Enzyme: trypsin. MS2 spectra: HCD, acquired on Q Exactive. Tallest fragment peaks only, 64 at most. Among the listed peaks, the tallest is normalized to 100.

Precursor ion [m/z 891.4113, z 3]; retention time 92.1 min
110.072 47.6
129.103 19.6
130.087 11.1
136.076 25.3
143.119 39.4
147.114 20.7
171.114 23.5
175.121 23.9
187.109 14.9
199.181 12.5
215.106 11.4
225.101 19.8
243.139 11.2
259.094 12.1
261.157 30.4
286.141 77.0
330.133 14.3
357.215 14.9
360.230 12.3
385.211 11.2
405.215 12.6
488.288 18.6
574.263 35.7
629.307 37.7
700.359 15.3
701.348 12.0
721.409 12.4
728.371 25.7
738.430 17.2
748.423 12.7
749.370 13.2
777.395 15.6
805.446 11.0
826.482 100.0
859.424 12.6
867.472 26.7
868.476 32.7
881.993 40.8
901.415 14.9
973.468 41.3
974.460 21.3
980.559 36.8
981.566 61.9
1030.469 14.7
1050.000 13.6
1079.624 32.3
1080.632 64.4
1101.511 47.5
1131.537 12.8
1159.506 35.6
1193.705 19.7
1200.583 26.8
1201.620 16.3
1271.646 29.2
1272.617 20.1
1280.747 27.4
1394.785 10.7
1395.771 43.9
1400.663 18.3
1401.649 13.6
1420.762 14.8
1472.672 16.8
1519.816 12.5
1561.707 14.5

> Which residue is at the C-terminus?
Arginine, i.e. R.

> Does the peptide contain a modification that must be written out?
Yes, record deamidation on Q8.

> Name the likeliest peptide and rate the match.
HSSVYPTQ[Deamidated]EELEAVQNMVSHTER - probable, 95%

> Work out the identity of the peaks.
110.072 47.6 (immonium H)
129.103 19.6 (unassigned)
130.087 11.1 (unassigned)
136.076 25.3 (immonium Y)
143.119 39.4 (unassigned)
147.114 20.7 (unassigned)
171.114 23.5 (unassigned)
175.121 23.9 (y1)
187.109 14.9 (unassigned)
199.181 12.5 (unassigned)
215.106 11.4 (unassigned)
225.101 19.8 (b2)
243.139 11.2 (unassigned)
259.094 12.1 (unassigned)
261.157 30.4 (unassigned)
286.141 77.0 (unassigned)
330.133 14.3 (unassigned)
357.215 14.9 (unassigned)
360.230 12.3 (unassigned)
385.211 11.2 (unassigned)
405.215 12.6 (y3)
488.288 18.6 (unassigned)
574.263 35.7 (b5)
629.307 37.7 (y5)
700.359 15.3 (unassigned)
701.348 12.0 (unassigned)
721.409 12.4 (unassigned)
728.371 25.7 (y6)
738.430 17.2 (unassigned)
748.423 12.7 (unassigned)
749.370 13.2 (unassigned)
777.395 15.6 (unassigned)
805.446 11.0 (unassigned)
826.482 100.0 (unassigned)
859.424 12.6 (y7)
867.472 26.7 (unassigned)
868.476 32.7 (unassigned)
881.993 40.8 (unassigned)
901.415 14.9 (b8)
973.468 41.3 (y8)
974.460 21.3 (unassigned)
980.559 36.8 (unassigned)
981.566 61.9 (unassigned)
1030.469 14.7 (b9)
1050.000 13.6 (y18^2)
1079.624 32.3 (unassigned)
1080.632 64.4 (unassigned)
1101.511 47.5 (y9)
1131.537 12.8 (y19^2)
1159.506 35.6 (b10)
1193.705 19.7 (unassigned)
1200.583 26.8 (y10)
1201.620 16.3 (unassigned)
1271.646 29.2 (y11)
1272.617 20.1 (unassigned)
1280.747 27.4 (unassigned)
1394.785 10.7 (unassigned)
1395.771 43.9 (unassigned)
1400.663 18.3 (y12)
1401.649 13.6 (b12)
1420.762 14.8 (unassigned)
1472.672 16.8 (b13)
1519.816 12.5 (unassigned)
1561.707 14.5 (unassigned)

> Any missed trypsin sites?
No, none.